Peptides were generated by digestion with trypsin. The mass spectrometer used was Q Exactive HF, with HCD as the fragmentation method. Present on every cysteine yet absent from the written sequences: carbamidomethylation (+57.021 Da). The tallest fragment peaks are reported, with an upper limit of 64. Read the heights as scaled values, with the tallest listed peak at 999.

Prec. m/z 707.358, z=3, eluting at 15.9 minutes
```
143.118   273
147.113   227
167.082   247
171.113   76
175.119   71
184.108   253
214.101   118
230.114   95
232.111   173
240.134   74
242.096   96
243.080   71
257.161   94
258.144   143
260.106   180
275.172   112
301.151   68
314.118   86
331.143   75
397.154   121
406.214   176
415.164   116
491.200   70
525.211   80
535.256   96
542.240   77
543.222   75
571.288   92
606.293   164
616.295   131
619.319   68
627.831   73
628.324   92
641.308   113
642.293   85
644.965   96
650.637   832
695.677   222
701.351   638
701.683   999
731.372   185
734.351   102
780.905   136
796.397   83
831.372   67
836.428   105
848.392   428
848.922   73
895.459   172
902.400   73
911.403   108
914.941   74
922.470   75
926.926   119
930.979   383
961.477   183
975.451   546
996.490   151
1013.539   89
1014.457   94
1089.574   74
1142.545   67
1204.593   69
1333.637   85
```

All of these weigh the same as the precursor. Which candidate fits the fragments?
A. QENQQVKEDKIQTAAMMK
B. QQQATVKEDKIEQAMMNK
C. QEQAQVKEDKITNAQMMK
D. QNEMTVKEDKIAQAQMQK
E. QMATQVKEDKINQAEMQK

E
The number of matched b and y ions is 2 for A, 2 for B, 2 for C, 4 for D and 18 for E.

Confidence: near certain, 99%
Assignments: 147.113 is y1; 230.114 is internal TQ; 232.111 is a2; 242.096 is b2-18; 243.080 is b2-17; 257.161 is y2-18; 258.144 is y2-17; 260.106 is b2; 275.172 is y2; 301.151 is internal ATQ; 314.118 is b3-17; 331.143 is b3; 406.214 is y3; 415.164 is b4-17; 535.256 is y4; 542.240 is b5-18; 543.222 is b5-17; 571.288 is b10-18^2+; 606.293 is y5; 627.831 is b11-18^2+; 628.324 is b11-17^2+; 641.308 is b6-18; 642.293 is b6-17; 701.351 is parent-18^3+; 701.683 is parent-17^3+; 731.372 is y12^2+; 734.351 is y6; 780.905 is y13^2+; 831.372 is y7-17; 836.428 is y14-17^2+; 848.392 is y7; 848.922 is b15-18^2+; 895.459 is y15^2+; 922.470 is y16-17^2+; 930.979 is y16^2+; 961.477 is y8; 996.490 is y17^2+; 1014.457 is b9-17; 1089.574 is y9; 1142.545 is b10-17; 1204.593 is y10; 1333.637 is y11